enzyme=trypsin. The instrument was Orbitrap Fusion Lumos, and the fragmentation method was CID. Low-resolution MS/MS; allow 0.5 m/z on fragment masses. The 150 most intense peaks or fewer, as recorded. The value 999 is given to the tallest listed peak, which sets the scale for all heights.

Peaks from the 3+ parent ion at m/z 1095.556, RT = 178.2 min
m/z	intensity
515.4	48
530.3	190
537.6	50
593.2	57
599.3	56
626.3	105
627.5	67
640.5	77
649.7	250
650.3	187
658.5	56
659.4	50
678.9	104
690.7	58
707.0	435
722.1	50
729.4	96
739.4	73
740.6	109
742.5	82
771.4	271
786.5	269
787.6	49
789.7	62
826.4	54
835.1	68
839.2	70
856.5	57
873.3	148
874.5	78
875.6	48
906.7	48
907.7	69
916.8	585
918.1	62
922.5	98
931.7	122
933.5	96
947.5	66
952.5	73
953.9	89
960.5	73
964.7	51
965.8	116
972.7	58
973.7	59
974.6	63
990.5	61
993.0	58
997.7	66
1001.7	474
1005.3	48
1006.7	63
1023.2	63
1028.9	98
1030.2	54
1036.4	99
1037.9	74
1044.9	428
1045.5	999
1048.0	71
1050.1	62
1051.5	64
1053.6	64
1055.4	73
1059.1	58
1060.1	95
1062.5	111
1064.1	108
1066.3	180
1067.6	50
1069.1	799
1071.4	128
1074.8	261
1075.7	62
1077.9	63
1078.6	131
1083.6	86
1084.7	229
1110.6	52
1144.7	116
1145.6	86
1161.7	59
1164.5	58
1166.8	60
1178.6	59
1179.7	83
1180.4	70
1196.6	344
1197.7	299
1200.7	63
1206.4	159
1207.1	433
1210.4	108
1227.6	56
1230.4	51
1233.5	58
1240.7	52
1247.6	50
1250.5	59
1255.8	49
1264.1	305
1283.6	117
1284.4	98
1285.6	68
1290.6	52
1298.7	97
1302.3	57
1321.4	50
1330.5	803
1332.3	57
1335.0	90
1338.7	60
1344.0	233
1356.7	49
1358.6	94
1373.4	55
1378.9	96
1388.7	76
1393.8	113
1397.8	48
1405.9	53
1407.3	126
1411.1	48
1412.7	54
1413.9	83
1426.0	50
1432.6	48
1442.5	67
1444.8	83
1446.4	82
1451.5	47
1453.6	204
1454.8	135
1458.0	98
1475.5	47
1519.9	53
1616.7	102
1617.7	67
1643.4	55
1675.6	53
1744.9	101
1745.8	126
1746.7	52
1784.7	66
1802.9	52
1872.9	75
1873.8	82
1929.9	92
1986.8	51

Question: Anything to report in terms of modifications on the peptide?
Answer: Yes, modified as follows: carbamidomethylation on C6 and a TMT 6/10/11-plex tag on K31.

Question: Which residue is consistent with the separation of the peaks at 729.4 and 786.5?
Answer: The spacing of 57.1 matches glycine (G), whose residue mass is 57.0.

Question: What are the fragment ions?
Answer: 530.3 = y3 +GPK[TMT6plex] | 658.5 = y4 +Q | 729.4 = y5 +A | 786.5 = y6 +G | 933.5 = y7 +F | 990.5 = y8 +G | 1144.7 = y10 +PG | 1298.7 = y12 +PG | 1412.7 = y14 +GG | 707.0 = y14^2 | 742.5 = y15^2 +A | 916.8 = y18^2 +YQG | 1001.7 = y20^2 +GL | 1045.5 = y21^2 +S | 1207.1 = y24^2 +PII | 1264.1 = y25^2 +N | 1344.0 = y26^2 +C[Carbamidomethyl] | 599.3 = b5 | 873.3 = b7 +C[Carbamidomethyl]N | 1083.6 = b9 +PI | 1196.6 = b10 +I | 1283.6 = b11 +S | 1453.6 = b13 +GL | 1616.7 = b14 +Y | 1744.9 = b15 +Q | 1872.9 = b17 +GA | 1929.9 = b18 +G | 1071.4 = b21^2 +GPG | 1178.6 = b10-H2O | 1446.4 = b30-H2O^2 | 787.6 = y6 isotope | 1145.6 = y10 isotope | 1197.7 = b10 isotope | 1454.8 = b13 isotope | 1617.7 = b14 isotope | 1745.8 = b15 isotope | 1873.8 = b17 isotope

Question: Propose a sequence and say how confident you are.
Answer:
#1 ELEQVC[Carbamidomethyl]NPIISGLYQGAGGPGPGGFGAQGPK[TMT6plex] - near certain, 99%

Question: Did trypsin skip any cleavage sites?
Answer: Count: 0.

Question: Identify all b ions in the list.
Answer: b5, b7, b9, b10, b11, b13, b14, b15, b17, b18 and b21.